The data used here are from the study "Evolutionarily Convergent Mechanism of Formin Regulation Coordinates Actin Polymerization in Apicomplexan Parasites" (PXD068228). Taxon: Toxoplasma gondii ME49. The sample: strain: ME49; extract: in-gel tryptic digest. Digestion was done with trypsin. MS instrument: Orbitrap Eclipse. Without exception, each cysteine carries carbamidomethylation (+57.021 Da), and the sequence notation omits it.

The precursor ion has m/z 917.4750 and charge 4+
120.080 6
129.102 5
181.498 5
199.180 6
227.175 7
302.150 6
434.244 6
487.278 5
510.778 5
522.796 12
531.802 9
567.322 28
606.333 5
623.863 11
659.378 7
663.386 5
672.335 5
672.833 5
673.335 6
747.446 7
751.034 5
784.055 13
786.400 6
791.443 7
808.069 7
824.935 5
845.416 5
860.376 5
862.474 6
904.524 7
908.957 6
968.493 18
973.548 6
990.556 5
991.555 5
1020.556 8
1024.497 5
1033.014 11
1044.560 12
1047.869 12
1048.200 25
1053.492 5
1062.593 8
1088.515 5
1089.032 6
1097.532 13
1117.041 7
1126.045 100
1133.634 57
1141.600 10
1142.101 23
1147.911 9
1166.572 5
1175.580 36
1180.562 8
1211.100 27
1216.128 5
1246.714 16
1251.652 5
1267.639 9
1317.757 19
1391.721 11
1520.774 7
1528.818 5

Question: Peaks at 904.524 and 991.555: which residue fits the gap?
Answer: Subtraction gives 87.031, which matches the residue mass of serine (S) (87.032).

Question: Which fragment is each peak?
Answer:
ion	m/z
y22^2	1126.05
b12	1133.63
y23^2	1175.58
b12^2	567.32
y24^2	1211.10
y32^3 isotope	1048.20
b14	1317.76
y19^2	968.49
b13	1246.71
y21^2	1097.53
y23^3	784.06
b11-18^2	522.80
y32^3	1047.87
y14	1391.72
y20^2	1033.01
b13^2	623.86
b11^2	531.80
y25^2	1267.64
b11	1062.59
b2	227.18
y22-18^2	1117.04
b8	791.44
b9	904.52
b14^2	659.38
y7	747.45
y15	1520.77
b10-18	973.55
a2	199.18
y4	434.24
y8	862.47
y21-17^2	1089.03
y18-18^2	908.96
y20-17^2	1024.50
b10	991.56
b6	663.39
y16^2	824.94
b10-18^2	487.28
y23-18^2	1166.57
y1-18	129.10
y9	990.56
y22^3	751.03
y21-18^2	1088.52

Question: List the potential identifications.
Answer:
  ILEAVHGALSAALAVGEETGEKEGGTGEKDLSLGMVK (high)

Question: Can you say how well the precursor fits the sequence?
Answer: Error in ppm: -3.1 (calculated m/z 917.4778).